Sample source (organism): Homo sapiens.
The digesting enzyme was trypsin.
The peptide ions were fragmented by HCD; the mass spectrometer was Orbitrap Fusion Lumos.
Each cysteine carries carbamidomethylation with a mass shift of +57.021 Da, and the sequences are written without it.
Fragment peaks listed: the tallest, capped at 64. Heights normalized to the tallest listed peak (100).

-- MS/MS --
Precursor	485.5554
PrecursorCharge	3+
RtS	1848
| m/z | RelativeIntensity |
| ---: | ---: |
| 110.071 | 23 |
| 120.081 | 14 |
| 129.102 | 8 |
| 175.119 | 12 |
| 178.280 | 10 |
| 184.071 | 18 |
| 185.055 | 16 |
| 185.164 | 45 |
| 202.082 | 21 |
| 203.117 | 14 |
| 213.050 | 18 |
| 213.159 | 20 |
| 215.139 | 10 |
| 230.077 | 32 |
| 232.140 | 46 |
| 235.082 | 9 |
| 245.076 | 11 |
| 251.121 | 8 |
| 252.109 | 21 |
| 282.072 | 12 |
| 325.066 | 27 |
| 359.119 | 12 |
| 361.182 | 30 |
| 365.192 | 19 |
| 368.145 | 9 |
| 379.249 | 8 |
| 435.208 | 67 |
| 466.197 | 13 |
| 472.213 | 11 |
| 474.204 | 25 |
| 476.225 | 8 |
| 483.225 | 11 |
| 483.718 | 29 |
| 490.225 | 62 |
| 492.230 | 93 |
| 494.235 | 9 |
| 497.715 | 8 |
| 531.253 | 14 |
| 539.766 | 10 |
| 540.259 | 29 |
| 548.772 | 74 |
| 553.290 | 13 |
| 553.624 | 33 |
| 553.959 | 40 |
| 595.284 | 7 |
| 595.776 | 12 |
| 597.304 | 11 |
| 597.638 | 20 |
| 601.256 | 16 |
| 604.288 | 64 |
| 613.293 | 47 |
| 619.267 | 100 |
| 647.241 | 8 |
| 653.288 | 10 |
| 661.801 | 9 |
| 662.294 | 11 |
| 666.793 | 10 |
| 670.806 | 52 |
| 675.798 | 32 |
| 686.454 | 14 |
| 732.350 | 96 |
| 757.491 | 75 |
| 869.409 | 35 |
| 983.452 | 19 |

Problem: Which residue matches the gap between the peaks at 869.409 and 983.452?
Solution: The distance between the peaks is 114.043, which fits the residue mass of asparagine (N), 114.043.

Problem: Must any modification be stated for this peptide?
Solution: Nope.

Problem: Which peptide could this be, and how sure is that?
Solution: NDELNHLEEEGR
Certainty: confident

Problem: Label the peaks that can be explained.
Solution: 619.267 (y5+), 732.350 (y6+), 492.230 (y8++), 548.772 (y9++), 435.208 (y7++), 604.288 (y10-H2O++), 490.225 (y4+), 670.806 (y11++), 613.293 (y10++), 232.140 (y2+), 869.409 (y7+), 230.077 (b2+), 361.182 (y3+), 483.718 (y8-NH3++), 540.259 (y9-NH3++), 110.071 (imm(H)), 252.109 (internal NH), 202.082 (a2+), 983.452 (y8+), 365.192 (internal LNH), 213.050 (b2-NH3+), 601.256 (y5-H2O+), 359.119 (b3+), 175.119 (y1+), 472.213 (y4-H2O+), 662.294 (y11-NH3++), 245.076 (internal DE), 539.766 (y9-H2O++), 661.801 (y11-H2O++), 494.235 (internal ELNH)

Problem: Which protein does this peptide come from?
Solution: E3 ubiquitin-protein ligase RNF213 (RNF213, Q63HN8), residues 4192 to 4203.